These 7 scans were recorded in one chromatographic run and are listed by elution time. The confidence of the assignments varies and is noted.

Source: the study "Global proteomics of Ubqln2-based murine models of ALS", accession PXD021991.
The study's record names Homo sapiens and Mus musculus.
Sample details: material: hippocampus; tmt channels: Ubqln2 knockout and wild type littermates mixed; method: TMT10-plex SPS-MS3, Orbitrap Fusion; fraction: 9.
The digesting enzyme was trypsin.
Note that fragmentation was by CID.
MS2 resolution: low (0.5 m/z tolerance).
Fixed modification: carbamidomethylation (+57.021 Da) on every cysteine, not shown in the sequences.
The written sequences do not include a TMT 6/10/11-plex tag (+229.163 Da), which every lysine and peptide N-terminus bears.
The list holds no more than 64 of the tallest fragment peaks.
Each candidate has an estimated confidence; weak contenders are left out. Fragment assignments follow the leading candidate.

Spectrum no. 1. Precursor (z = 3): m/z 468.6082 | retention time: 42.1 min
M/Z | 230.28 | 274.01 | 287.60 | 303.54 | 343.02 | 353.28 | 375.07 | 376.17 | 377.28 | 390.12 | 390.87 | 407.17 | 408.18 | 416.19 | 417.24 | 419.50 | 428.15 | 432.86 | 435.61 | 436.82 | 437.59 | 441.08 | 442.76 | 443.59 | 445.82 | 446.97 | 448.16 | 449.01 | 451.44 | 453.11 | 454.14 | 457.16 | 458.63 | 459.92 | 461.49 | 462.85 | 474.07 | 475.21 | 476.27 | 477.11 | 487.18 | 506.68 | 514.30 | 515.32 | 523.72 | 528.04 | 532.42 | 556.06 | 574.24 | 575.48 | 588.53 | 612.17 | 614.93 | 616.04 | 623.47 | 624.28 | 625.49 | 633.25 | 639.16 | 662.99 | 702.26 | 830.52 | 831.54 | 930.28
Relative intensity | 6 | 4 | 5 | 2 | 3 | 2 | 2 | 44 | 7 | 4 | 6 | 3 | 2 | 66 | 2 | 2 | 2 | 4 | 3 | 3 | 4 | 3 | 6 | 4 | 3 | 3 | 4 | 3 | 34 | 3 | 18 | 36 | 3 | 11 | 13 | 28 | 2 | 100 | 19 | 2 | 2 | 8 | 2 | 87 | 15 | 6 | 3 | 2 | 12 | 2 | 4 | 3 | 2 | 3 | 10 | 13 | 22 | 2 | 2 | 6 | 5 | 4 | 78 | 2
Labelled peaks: 416.19 b(6)^2 | 457.16 b(3)-18 | 475.21 b(3) | 702.26 y(6) | 830.52 b(6)
Sequences that fit:
1. TGSLIEPTISR selected as M+1 (high, 85%)
2. anything else (very low, 15%)
Intensity explained: 28%
Source protein: Liprin-alpha-2 (Ppfia2, Q8BSS9)
Protein's organism: Mus musculus

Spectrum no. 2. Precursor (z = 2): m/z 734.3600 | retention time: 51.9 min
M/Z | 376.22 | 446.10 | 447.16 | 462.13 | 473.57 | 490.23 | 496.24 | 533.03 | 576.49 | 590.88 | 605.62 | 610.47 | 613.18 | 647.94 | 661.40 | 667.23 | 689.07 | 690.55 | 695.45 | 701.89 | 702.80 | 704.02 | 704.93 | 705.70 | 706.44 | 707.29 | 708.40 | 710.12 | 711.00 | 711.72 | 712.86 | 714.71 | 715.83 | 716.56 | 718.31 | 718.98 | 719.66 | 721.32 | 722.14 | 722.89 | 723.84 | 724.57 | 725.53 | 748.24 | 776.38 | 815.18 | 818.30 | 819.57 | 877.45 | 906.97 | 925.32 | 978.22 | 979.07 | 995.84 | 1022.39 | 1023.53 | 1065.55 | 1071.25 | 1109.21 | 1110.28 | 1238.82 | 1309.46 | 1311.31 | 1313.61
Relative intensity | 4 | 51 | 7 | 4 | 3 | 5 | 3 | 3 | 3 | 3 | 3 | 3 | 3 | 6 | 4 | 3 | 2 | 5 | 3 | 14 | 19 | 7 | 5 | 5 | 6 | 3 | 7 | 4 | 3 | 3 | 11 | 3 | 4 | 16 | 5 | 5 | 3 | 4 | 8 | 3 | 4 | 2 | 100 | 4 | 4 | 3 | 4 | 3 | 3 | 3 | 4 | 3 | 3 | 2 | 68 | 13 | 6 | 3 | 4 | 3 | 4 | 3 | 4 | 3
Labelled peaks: 446.10 y(4) | 447.16 y(4) iso1 | 462.13 a(2) | 490.23 b(2) | 725.53 prec-18^2 | 776.38 b(6) | 877.45 y(9) | 1022.39 b(8) | 1023.53 b(8) iso1
Sequences that fit:
1. EMTGGAMN[Deamidated]SALR (high, 95%)
Intensity explained: 50%
Source protein: Regulator of G-protein signaling 14 (Rgs14, P97492)
Protein's organism: Mus musculus

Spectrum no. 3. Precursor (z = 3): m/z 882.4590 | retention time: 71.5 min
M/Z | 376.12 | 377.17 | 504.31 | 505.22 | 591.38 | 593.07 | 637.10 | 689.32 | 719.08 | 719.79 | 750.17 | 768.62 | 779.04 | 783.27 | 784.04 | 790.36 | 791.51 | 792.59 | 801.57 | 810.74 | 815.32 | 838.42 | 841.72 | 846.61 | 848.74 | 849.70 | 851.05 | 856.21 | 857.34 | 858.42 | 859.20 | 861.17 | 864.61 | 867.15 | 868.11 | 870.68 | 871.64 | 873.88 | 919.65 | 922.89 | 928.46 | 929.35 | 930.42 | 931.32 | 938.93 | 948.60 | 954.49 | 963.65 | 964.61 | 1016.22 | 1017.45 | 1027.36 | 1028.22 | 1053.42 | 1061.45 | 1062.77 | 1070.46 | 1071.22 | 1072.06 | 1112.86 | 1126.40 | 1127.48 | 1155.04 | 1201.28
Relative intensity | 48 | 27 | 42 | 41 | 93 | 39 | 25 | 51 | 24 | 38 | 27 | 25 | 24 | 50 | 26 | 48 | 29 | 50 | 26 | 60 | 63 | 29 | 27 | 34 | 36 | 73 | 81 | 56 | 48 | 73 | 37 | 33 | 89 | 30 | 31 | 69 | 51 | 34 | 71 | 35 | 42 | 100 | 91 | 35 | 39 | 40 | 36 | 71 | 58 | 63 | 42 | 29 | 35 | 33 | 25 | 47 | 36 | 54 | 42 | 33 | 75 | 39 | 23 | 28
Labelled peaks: 376.12 y(1) | 504.31 y(2) | 591.38 y(3) | 719.08 y(4) | 790.36 y(5) | 791.51 y(5) iso1 | 792.59 b(13)^2 | 815.32 y(14)^2 | 848.74 b(14)^2 | 858.42 y(15)^2 | 861.17 y(6) | 922.89 y(16)^2 | 929.35 b(6) | 948.60 y(7) | 963.65 b(17)^2 | 1027.36 b(18)^2 | 1061.45 y(8) | 1071.22 b(19)^2
Sequences that fit:
1. ENEAQQSPSPNTALSAAQSQK selected as M+1 (very high, 98%)
Intensity explained: 31%

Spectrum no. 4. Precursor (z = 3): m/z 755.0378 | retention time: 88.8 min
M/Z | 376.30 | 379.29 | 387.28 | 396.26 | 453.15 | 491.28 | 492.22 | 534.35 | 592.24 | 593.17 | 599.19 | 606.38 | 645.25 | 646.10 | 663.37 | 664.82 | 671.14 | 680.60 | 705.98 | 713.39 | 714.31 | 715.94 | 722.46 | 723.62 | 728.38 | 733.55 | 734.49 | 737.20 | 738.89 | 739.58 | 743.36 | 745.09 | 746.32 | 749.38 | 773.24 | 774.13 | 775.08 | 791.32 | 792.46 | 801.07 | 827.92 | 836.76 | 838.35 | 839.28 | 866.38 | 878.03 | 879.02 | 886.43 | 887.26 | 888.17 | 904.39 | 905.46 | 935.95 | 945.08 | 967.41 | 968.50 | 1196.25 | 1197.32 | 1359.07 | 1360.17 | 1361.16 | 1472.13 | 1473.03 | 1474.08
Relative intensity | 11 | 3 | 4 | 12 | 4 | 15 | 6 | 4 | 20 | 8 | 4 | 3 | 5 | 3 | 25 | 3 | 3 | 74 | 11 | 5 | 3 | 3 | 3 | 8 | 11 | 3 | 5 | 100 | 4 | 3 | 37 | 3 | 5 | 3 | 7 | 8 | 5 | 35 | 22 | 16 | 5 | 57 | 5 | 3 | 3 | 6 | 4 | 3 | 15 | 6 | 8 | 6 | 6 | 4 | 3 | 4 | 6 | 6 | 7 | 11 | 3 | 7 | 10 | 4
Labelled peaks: 376.30 y(1) | 396.26 y(5)^2 | 491.28 y(2) | 492.22 y(2) iso1 | 534.35 y(7)^2 | 592.24 y(3) | 593.17 y(3) iso1 | 645.25 y(4)-18 | 663.37 y(4) | 680.60 b(9)^2 | 713.39 y(10)^2 | 737.20 b(10)^2 | 791.32 y(5) | 792.46 y(5) iso1 | 801.07 b(11)^2 | 836.76 b(12)^2 | 838.35 b(5) | 839.28 b(5) iso1 | 886.43 y(6)-18 | 887.26 b(13)^2 | 904.39 y(6) | 905.46 y(6) iso1 | 967.41 b(6)
Sequences that fit:
1. VADYCEN[Deamidated]NYIQATDK (low, 55%)
2. VADYCENN[Deamidated]YIQATDK (low, 40%)
Same sequence; the site is what is uncertain.

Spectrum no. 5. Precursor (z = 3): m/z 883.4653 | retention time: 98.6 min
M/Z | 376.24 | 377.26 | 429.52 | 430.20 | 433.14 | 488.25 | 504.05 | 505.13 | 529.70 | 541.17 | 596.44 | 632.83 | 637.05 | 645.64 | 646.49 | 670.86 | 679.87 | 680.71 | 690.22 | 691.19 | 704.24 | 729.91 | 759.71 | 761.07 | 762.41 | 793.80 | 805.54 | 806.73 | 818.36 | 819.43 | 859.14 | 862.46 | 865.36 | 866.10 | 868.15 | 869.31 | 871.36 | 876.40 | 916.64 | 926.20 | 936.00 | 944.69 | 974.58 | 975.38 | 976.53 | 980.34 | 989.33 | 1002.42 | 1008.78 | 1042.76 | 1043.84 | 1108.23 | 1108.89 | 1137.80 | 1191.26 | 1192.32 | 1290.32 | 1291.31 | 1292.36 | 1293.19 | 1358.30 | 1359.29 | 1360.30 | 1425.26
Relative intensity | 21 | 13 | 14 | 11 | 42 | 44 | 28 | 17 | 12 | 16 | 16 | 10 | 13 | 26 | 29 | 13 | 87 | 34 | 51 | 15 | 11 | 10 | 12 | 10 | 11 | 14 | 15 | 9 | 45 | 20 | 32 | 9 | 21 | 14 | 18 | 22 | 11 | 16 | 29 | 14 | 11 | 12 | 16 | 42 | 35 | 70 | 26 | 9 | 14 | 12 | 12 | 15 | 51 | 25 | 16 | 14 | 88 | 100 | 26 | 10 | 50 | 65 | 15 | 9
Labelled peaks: 376.24 y(1) | 433.14 y(2) | 488.25 b(9)^2 | 504.05 y(3) | 645.64 b(12)^2 | 679.87 y(13)^2 | 690.22 y(5) | 691.19 y(5) iso1 | 704.24 b(6) | 761.07 y(6) | 818.36 y(7) | 819.43 y(7) iso1 | 871.36 y(8)-18 or b(17)-18^2 | 876.40 b(8) | 944.69 b(19)^2 | 975.38 b(9) | 980.34 b(20)^2 | 1002.42 y(9) | 1008.78 y(20)^2 or b(21)^2 | 1108.89 b(23)^2 | 1137.80 y(23)^2 | 1191.26 b(11) | 1192.32 b(11) iso1 | 1290.32 b(12)
Sequences that fit:
1. SGASTATAVTDVPSGN[Deamidated]LAGAGEAGK (high, 95%)
Intensity explained: 48%
Source protein: Coronin-1B (Coro1b, Q9WUM3)
Protein's organism: Mus musculus

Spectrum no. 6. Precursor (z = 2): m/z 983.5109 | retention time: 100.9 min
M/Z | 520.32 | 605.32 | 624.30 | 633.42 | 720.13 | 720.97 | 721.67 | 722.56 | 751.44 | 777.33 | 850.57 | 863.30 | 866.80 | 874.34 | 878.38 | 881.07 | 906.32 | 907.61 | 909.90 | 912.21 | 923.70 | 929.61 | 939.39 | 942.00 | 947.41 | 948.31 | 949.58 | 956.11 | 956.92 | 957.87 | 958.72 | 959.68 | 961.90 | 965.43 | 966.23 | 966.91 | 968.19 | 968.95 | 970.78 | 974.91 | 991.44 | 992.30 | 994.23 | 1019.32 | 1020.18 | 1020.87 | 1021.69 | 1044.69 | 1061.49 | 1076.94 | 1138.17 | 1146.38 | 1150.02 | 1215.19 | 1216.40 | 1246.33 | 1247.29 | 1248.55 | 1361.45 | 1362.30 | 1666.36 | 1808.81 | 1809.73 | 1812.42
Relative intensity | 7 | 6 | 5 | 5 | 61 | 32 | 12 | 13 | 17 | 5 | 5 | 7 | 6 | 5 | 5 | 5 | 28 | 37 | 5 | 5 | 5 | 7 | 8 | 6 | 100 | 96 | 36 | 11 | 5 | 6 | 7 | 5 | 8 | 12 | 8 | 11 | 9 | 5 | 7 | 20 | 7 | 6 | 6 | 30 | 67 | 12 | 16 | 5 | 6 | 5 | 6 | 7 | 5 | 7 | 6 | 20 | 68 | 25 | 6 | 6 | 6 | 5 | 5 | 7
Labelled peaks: 520.32 y(3) | 605.32 b(4) | 720.13 b(5) | 720.97 b(5) iso1 | 751.44 y(6) | 878.38 a(6) | 906.32 b(6) | 947.41 y(8) | 991.44 a(7) | 1019.32 b(7) | 1246.33 y(10)
Sequences that fit:
1. ACGSDWIPVGSSGSK (very high, 99%)
Intensity explained: 32%
Source protein: Neurochondrin (Ncdn, Q9Z0E0)
Protein's organism: Mus musculus

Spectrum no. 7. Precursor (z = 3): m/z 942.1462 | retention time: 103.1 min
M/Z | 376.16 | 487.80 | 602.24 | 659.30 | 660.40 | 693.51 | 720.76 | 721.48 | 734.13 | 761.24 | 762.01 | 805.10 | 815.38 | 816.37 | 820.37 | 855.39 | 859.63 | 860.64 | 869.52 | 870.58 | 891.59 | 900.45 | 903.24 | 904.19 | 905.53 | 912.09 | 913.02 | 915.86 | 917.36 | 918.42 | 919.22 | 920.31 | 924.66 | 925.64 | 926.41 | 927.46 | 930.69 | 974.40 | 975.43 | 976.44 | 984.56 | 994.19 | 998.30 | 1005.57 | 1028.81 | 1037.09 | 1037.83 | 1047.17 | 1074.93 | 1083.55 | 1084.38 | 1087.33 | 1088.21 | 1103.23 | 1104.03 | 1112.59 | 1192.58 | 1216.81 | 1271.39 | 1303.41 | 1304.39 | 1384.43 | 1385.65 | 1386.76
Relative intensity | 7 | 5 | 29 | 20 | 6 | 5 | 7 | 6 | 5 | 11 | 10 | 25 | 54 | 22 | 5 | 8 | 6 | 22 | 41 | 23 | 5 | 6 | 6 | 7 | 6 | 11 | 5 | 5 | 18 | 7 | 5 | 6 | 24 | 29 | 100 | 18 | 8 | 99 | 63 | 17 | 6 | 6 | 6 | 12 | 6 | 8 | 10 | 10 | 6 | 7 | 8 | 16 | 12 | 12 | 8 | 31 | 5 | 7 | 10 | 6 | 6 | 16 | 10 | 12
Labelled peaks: 376.16 y(1) | 487.80 y(7)^2 | 602.24 y(3) | 659.30 b(5) | 660.40 b(5) iso1 | 720.76 y(11)^2 | 761.24 b(14)^2 or y(20)^3 | 805.10 b(15)^2 | 815.38 b(7) | 816.37 b(7) iso1 | 820.37 y(5) | 869.52 b(16)^2 | 917.36 b(17)-17^2 or b(17)-18^2 | 926.41 b(17)^2 | 974.40 y(7) | 975.43 y(7) iso1 | 1005.57 y(17)^2 | 1083.55 y(19)^2 | 1087.33 y(8) | 1088.21 y(8) iso1 | 1271.39 b(12) | 1303.41 y(10) | 1304.39 y(10) iso1 | 1384.43 b(13)
Sequences that fit:
1. EAGGN[Deamidated]GVPGSSQLHSELPGSMPEK (high, 95%)
Intensity explained: 60%
Source protein: Reticulon-3 (Rtn3, Q9ES97)
Protein's organism: Mus musculus